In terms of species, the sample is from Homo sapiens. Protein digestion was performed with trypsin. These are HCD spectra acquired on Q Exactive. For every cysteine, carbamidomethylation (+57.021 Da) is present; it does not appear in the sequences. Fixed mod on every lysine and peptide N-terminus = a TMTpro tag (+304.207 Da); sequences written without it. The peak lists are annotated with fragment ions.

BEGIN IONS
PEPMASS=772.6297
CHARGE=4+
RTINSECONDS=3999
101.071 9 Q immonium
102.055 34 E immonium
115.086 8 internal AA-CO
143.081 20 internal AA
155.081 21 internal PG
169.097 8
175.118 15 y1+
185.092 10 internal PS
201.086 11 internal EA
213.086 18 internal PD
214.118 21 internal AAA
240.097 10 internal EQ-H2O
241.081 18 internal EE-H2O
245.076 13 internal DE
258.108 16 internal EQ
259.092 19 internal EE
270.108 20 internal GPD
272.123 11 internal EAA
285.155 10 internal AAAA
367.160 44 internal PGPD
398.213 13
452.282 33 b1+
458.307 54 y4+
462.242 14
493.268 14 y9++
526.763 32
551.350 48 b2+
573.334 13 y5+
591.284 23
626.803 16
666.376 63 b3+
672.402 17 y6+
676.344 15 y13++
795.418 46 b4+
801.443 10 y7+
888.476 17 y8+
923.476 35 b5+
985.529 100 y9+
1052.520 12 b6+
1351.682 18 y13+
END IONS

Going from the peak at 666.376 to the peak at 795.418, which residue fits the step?
The gap is 129.042, which matches glutamate (E), residue mass 129.043.

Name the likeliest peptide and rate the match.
{"FVDEQEEAAAAAAEPGPDPSEVDGLLR": 0.99}

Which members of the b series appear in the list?
b1, b2, b3, b4, b5 and b6.

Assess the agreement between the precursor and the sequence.
The computed m/z is 772.6324; the error is therefore -3.5 ppm.

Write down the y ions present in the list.
y1, y4, y5, y6, y7, y8, y9 and y13.